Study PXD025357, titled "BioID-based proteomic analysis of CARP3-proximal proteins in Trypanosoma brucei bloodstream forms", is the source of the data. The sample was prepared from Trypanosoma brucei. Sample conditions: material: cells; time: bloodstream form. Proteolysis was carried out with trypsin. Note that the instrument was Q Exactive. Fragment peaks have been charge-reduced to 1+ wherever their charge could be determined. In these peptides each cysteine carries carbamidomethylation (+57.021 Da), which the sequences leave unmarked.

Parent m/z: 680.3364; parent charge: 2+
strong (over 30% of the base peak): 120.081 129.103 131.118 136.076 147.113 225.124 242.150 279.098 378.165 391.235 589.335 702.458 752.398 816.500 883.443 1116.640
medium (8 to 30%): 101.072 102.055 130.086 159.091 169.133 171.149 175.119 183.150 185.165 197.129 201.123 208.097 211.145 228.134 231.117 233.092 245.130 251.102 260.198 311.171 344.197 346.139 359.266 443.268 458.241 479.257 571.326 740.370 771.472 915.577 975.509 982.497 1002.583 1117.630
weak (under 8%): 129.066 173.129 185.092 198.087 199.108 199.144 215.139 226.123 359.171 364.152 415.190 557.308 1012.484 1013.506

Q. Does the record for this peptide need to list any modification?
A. The answer is no.

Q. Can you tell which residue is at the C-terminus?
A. Residue: lysine (K).

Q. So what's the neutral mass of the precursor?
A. That works out to 1358.658 Da: (m/z − 1.00728) × 2.

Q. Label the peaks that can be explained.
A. [(147.113, "y1"), (391.235, "y3"), (589.335, "y5"), (752.398, "y6"), (883.443, "y7"), (279.098, "b2"), (378.165, "b3"), (129.103, "y1-18"), (130.086, "y1-17"), (571.326, "y5-18"), (251.102, "a2"), (171.149, "int VV-28"), (199.108, "int PT"), (199.144, "int VV"), (231.117, "int VM"), (245.130, "int PF"), (120.081, "immonium F"), (136.076, "immonium Y")]

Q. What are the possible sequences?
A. YDVVMYPTPFK
Confidence: 99%

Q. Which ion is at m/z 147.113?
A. m/z 147.113: y1, the last residue (K), charge 1+.